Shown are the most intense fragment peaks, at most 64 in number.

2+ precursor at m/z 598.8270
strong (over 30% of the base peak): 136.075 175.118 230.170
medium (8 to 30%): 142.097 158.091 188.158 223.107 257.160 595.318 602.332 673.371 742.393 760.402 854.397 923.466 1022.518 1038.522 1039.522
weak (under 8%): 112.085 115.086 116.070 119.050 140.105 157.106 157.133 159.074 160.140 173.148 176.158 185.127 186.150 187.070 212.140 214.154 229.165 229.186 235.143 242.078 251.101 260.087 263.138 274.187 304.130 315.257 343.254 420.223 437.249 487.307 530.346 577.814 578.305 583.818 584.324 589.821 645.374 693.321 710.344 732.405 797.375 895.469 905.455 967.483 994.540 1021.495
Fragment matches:
immonium R-NH3	112.09
immonium Y	136.08
y(1)-H2O	157.11
y(1)-NH3	158.09
y(1)	175.12
int. DA	187.07
int. SY-CO	223.11
tag ion	230.17
int. YV-CO	235.14
int. GSD-H2O	242.08
int. SY	251.10
y(2)-NH3	257.16
int. GSD	260.09
int. YV	263.14
y(2)	274.19
a(1)	315.26
b(1)	343.25
y(3)-NH3	420.22
y(3)	437.25
b(3)	487.31
b(4)-H2O	584.32
prec-H2O++	589.82
y(5)	595.32
b(4)	602.33
a(5)	645.37
b(5)	673.37
y(6)-NH3	693.32
y(6)	710.34
a(6)	732.41
b(6)-H2O	742.39
b(6)	760.40
y(7)	797.38
y(8)	854.40
a(7)	895.47
b(7)-H2O	905.46
b(7)	923.47
Top hit: (+229.16)-LGSDASYVR (99%)
Modified residues: a TMT 6/10/11-plex tag on the N-terminus | Calculated mass: 1195.6400 Da | Mass error: -0.5 ppm | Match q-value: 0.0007

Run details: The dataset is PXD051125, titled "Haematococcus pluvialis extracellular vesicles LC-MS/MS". Sample conditions: organism: Haematococcus pluvialis; material: extracellular vesicles from culture medium; treatment: high light (350 µmol/m2/s) and sodium acetate (45 mM) stress; extract: exosome protein extraction kit, tryptic peptides; method: TMT labelling, HPLC fractionation, LC-MS/MS. The peptides result from digestion with trypsin.